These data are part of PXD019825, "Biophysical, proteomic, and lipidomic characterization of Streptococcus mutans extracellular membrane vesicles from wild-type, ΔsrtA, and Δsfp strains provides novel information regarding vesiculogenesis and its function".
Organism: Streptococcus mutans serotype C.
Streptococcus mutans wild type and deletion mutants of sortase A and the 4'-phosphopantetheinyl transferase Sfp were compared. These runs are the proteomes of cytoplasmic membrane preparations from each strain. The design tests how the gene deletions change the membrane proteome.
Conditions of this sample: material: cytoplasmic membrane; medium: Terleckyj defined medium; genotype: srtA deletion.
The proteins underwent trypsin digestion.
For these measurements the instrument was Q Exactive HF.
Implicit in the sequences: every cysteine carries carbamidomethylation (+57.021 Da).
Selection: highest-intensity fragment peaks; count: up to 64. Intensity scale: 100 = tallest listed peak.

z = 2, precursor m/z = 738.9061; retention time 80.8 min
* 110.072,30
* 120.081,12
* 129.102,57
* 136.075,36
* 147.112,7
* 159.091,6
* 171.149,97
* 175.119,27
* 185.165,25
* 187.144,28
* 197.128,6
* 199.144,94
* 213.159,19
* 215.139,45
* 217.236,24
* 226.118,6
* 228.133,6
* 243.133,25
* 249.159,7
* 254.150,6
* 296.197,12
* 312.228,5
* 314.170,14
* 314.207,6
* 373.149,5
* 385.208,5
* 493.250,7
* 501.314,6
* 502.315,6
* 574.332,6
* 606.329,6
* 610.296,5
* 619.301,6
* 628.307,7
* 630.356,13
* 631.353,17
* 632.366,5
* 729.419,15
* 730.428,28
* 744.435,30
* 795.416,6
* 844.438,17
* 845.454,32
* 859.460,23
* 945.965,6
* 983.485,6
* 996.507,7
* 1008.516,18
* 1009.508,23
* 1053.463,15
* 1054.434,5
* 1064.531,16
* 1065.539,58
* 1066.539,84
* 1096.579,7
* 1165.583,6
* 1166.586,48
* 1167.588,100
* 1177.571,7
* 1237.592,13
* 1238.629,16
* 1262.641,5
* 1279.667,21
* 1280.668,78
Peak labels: a2 at 171.15, b2 at 199.14, immonium Y at 136.08, y1 at 175.12, y9 at 1064.53, y6 at 729.42, y5 at 630.36, VLT-H2O internal at 296.20, y10 at 1165.58, VLT internal at 314.21, y4 at 501.31, b3 at 312.23
Best hit: VVLTGYDVENIVR, probability 0.99
Calculated monoisotopic mass: 1475.7984 Da
Error: -0.5 ppm
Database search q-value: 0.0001
Protein match: Ribonuclease J (rnj, A0AAX1K353)
Location: 249-261
Order not shown by the fragments: G5-D7, N10-V12